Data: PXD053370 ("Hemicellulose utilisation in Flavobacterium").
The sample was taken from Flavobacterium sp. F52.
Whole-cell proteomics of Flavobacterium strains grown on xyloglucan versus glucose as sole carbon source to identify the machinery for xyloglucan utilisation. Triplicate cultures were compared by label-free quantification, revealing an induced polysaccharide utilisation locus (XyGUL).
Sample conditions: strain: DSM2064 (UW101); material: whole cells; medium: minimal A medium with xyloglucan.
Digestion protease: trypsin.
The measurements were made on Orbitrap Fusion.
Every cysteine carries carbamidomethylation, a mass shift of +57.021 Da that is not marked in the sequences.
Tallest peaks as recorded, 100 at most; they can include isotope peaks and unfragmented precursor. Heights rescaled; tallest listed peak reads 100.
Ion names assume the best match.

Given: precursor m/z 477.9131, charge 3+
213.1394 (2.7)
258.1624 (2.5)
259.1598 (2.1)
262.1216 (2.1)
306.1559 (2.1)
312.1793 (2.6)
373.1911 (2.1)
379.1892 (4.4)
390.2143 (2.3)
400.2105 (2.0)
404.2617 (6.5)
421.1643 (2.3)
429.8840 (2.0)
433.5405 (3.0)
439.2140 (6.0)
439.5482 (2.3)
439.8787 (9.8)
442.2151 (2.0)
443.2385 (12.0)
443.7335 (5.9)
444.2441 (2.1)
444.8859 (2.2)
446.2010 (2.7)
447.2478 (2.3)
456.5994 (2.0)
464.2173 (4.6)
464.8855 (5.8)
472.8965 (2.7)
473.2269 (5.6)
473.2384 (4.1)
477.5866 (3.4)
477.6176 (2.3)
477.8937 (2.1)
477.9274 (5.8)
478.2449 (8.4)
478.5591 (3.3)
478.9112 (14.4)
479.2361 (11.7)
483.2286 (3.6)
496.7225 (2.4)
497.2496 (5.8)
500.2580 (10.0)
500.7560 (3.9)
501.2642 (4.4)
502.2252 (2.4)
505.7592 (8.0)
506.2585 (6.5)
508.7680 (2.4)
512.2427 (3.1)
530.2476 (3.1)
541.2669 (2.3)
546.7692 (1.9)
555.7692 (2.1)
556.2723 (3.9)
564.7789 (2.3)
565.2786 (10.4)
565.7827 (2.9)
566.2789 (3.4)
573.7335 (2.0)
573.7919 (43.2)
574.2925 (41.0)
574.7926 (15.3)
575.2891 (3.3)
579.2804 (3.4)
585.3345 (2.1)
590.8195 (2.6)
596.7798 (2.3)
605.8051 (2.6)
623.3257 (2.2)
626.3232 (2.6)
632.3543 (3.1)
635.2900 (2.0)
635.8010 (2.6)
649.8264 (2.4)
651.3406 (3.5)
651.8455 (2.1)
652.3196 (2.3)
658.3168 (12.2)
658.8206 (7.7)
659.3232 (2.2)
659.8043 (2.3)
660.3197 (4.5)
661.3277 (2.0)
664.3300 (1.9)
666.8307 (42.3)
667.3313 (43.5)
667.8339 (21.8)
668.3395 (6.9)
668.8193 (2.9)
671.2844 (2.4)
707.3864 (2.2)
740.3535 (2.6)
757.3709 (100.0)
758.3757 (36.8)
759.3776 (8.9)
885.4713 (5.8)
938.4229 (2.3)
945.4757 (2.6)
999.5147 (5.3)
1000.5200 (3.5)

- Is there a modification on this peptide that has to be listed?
  No, none.

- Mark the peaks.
  312.1793 -> y2 +HR, 497.2496 -> y4 +NA, 660.3197 -> y5 +Y, 757.3709 -> y6 +P, 379.1892 -> y6 2+, 885.4713 -> y7 +K, 443.2385 -> y7 2+, 999.5147 -> y8 +N, 500.2580 -> y8 2+, 573.7919 -> y9 2+ +F, 666.8307 -> y10 2+ +W, 740.3535 -> y6-NH3, 565.2786 -> y9-NH3 2+, 658.3168 -> y10-NH3 2+, 530.2476 -> b4-NH3, 258.1624 -> a2, 390.2143 -> internal-FNK, 446.2010 -> internal-PYNA, 500.7560 -> y8 2+ isotope, 565.7827 -> y9-NH3 2+ isotope, 566.2789 -> y9-NH3 2+ 2nd isotope, 574.2925 -> y9 2+ isotope, 574.7926 -> y9 2+ 2nd isotope, 575.2891 -> y9 2+ 3rd isotope, 658.8206 -> y10-NH3 2+ isotope, 659.3232 -> y10-NH3 2+ 2nd isotope, 661.3277 -> y5 isotope, 667.3313 -> y10 2+ isotope, 667.8339 -> y10 2+ 2nd isotope, 668.3395 -> y10 2+ 3rd isotope, 758.3757 -> y6 isotope, 759.3776 -> y6 2nd isotope, 1000.5200 -> y8 isotope

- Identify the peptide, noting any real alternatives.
  #1 VWFNKPYNAHR, 0.99

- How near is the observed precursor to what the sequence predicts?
  Theoretical m/z = 477.9142, thus error = -2.3 ppm.

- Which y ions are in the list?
  y2, y4, y5, y6, y7, y8, y9 and y10.

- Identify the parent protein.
  Ferredoxin (NU08_0813, A0A444W2E2, Flavobacterium anhuiense), residues 223 to 233; it is shared, with other genes numbering 1.

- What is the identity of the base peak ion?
  What appears at m/z 757.3709 is y6, namely the last 6 residues (PYNAHR), charge 1+.